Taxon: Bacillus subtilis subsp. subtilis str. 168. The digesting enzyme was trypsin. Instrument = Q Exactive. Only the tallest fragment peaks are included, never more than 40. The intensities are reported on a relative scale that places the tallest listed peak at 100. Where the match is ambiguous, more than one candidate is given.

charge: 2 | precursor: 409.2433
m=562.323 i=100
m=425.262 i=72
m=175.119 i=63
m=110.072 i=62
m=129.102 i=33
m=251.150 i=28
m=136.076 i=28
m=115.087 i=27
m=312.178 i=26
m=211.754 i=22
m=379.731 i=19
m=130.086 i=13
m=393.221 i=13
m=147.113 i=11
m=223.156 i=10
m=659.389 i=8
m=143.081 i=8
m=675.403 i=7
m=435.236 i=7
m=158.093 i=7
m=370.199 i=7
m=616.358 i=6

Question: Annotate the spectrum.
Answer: 175.119: y1 +R; 312.178: y2 +H; 425.262: y3 +L; 562.323: y4 +H; 675.403: y5 +L; 143.081: b2 +AA; 393.221: b4 +LH; 158.093: y1-NH3; 115.087: a2; 223.156: LH-CO internal; 251.150: LH internal; 110.072: immonium H

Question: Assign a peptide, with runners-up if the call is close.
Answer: AALHLHR, secure

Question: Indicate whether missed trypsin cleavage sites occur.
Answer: Missed cleavages: none.

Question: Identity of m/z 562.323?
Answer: What appears at m/z 562.323 is y4, namely the last 4 residues (HLHR), charge 1+.